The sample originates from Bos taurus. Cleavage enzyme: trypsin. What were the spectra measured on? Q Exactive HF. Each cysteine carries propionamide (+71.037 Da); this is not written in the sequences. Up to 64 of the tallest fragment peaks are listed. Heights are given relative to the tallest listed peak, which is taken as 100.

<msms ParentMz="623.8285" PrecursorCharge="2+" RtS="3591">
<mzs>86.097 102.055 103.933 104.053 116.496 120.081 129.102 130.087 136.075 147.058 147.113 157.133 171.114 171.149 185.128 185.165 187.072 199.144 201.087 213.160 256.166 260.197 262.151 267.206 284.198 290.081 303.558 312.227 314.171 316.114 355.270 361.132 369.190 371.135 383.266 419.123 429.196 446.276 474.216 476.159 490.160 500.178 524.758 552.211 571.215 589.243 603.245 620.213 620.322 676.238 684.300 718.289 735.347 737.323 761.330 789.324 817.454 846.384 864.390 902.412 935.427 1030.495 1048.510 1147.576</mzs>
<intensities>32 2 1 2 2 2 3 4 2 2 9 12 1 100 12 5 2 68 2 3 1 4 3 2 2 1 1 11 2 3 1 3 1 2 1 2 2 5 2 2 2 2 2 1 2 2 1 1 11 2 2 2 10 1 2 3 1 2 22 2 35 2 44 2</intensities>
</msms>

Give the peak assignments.
- Imm-L/I, 86.097
- Imm-E, 102.055
- y1-H2O, 129.102
- y1-NH3, 130.087
- y1, 147.113
- int(LA-CO), 157.133
- a2, 171.149
- int(LA), 185.128
- int(VL-CO), 185.165
- b2, 199.144
- int(AE), 201.087
- int(VL), 213.160
- y2, 260.197
- int(VLA), 284.198
- int(DC), 290.081
- b3, 312.227
- int(LAE), 314.171
- int(AED), 316.114
- a4, 355.270
- int(CW), 361.132
- b4, 383.266
- int(EDC), 419.123
- int(LAED), 429.196
- y3, 446.276
- int(CWL), 474.216
- int(DCW), 476.159
- int(AEDC), 490.160
- y8++, 524.758
- int(DCWL), 589.243
- y4, 620.322
- y5, 735.347
- y6-H2O, 846.384
- y6, 864.390
- y7, 935.427
- y8-H2O, 1030.495
- y8, 1048.510
- y9, 1147.576

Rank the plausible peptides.
VVLAEDCWLK [very strong]